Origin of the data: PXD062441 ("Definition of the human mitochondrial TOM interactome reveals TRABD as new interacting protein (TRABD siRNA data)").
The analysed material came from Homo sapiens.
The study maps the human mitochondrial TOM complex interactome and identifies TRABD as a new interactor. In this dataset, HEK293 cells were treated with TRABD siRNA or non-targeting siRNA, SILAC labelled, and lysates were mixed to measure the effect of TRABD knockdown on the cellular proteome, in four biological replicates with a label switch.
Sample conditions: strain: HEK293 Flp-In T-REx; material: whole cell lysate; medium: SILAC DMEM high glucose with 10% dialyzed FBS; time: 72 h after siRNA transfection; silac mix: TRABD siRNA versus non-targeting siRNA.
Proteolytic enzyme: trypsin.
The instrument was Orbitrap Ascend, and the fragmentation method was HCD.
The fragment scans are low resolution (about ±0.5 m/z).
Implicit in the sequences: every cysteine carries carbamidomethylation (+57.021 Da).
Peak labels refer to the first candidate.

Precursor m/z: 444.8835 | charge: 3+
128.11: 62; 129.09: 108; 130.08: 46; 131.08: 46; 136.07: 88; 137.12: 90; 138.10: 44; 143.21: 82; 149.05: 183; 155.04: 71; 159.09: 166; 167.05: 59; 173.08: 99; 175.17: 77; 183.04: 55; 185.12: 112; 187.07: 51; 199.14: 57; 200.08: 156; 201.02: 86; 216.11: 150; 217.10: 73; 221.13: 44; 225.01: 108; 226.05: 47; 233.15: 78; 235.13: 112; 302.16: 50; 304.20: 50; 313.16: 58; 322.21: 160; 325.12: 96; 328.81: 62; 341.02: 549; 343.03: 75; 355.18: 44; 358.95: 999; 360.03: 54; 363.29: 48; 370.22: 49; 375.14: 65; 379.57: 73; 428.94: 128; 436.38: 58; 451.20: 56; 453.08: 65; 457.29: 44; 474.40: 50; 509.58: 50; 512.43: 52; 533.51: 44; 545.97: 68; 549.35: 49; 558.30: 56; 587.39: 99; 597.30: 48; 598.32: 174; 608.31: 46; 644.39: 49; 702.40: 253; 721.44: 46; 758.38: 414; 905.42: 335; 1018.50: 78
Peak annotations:
185.12 y1
322.21 y2
451.20 y3
598.32 y4
758.38 y5
905.42 y6
1018.50 y7
304.20 y2-18
358.95 b6-18^2+
173.08 a2
Proposed sequence: VTNLFCFEHR(+10), very high, 99%
Theoretical neutral mass: 1331.6320 Da
Error: -2.5 ppm
Matched intensity: 35%
Bond coverage: 7 of 9
Protein: Zinc finger protein-like 1 (ZFPL1, O95159)
Location: 11-20
Protein's organism: Homo sapiens
Measured neutral mass: 1331.629 Da